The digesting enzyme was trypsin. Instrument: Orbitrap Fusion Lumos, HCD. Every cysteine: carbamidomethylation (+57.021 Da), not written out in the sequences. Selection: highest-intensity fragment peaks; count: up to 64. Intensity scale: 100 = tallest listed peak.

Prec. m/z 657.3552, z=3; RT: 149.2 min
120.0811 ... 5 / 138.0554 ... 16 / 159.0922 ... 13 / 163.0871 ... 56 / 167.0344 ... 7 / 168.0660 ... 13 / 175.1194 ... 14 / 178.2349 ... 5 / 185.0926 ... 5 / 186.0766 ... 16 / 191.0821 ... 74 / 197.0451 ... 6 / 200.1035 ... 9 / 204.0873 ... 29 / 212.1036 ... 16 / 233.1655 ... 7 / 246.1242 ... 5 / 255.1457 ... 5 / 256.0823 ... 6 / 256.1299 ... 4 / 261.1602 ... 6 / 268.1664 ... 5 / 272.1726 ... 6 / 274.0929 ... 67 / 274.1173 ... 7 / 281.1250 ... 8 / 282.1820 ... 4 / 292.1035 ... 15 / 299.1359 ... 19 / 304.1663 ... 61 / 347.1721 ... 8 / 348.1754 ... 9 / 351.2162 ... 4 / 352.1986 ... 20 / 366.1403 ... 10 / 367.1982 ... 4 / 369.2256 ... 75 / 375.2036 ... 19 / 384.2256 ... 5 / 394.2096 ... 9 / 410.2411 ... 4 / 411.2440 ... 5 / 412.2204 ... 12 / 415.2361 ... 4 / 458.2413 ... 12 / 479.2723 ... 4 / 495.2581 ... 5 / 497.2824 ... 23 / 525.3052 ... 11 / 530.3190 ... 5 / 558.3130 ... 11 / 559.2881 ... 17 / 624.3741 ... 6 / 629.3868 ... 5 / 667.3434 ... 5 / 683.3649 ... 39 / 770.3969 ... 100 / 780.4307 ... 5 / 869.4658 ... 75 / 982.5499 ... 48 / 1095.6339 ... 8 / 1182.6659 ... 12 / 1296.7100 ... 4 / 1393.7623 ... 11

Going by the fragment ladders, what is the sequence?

The precursor is at m/z 657.3552, its charge is 3+, and its neutral mass is 1969.044 Da.

y series, C-terminal residue first, counted from water plus a proton (19.018):
y1 175.1194: +156.1016 = R
y2 272.1726: +97.0532 = P
y3 369.2256: +97.0530 = P
y4 497.2824: +128.0568 = Q
y5 683.3649: +186.0825 = W
y6 770.3969: +87.0320 = S
y7 869.4658: +99.0689 = V
y8 982.5499: +113.0841 = L/I
y9 1095.6339: +113.0840 = L/I
y10 1182.6659: +87.0320 = S
y11 1296.7100: +114.0441 = N
y12 1393.7623: +97.0523 = P
Going from the last y ion to the whole peptide (MH+): 576.29 = a stretch of undetermined residues

We read the b series from the N-terminus, starting from a proton (1.007):
b1 191.0821: +190.0748 = F with the terminal +43.01
b2 304.1663: +113.0842 = L/I
b3 375.2036: +71.0373 = A

b 375.2036 plus y 1393.7623 differs from the neutral mass plus two protons by 202.09 = a gap consistent with A + M, or T + T

These steps get as far as [Carbamyl]-FLA[202.09 Da]PNSLLVSWQPPR, leaving the gaps open. L = Leu or Ile.

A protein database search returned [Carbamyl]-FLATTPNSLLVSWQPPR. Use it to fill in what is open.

The gap of 202.09 is TT, calculated 202.095.
Total: 1969.042 Da calculated, 1969.044 Da from the precursor.

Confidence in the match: highly likely, 90%
Peak labels:
mz,ion
120.0811,imm F
159.0922,imm W
163.0871,a1
175.1194,y1
191.0821,b1
212.1036,int(PN)
246.1242,int(SW-CO)
255.1457,y2-NH3
272.1726,y2
274.1173,int(SW)
281.1250,int(PNS-H2O)
299.1359,int(PNS)
304.1663,b2
351.2162,y3-H2O
352.1986,y3-NH3
369.2256,y3
375.2036,b3
412.2204,int(PNSL)
458.2413,b4-H2O
479.2723,y4-H2O
497.2824,y4
525.3052,int(PNSLL)
559.2881,b5-H2O
624.3741,int(PNSLLV)
683.3649,y5
770.3969,y6
869.4658,y7
982.5499,y8
1095.6339,y9
1182.6659,y10
1296.7100,y11
1393.7623,y12